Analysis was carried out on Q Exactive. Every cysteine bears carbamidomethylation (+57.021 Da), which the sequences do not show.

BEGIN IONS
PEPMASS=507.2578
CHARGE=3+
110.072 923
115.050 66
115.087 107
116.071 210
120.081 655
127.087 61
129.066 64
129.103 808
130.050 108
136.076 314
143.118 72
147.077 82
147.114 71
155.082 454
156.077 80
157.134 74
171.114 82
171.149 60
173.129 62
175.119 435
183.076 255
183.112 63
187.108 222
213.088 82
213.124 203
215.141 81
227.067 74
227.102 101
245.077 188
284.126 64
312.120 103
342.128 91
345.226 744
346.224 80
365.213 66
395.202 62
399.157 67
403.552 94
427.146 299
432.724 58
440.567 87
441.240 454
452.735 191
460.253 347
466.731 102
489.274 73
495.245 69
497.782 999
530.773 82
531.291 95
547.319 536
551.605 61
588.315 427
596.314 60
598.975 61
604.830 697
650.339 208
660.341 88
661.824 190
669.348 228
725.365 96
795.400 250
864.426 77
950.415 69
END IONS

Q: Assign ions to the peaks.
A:
- 110.072: imm H
- 129.066: internal GA
- 143.118: internal AV-CO
- 155.082: a2+
- 171.114: internal AV
- 175.119: y1+
- 183.076: b2+
- 227.067: internal ED-H2O
- 245.077: internal ED
- 284.126: a3+
- 312.120: b3+
- 345.226: y3+
- 346.224: y3+ isotope
- 399.157: a4+
- 403.552: y11+++
- 427.146: b4+
- 432.724: y8-NH3++
- 441.240: y8++
- 460.253: y4+
- 466.731: b8++
- 489.274: y9-NH3++
- 495.245: b9++
- 497.782: y9++
- 531.291: y5+
- 547.319: y10++
- 588.315: y6+
- 596.314: y11-NH3++
- 604.830: y11++
- 660.341: y12-H2O++
- 669.348: y12++
- 725.365: y7+
- 795.400: b7+

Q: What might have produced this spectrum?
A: (pyro)-QAEDVIRHGADAVR
ID confidence: 0.99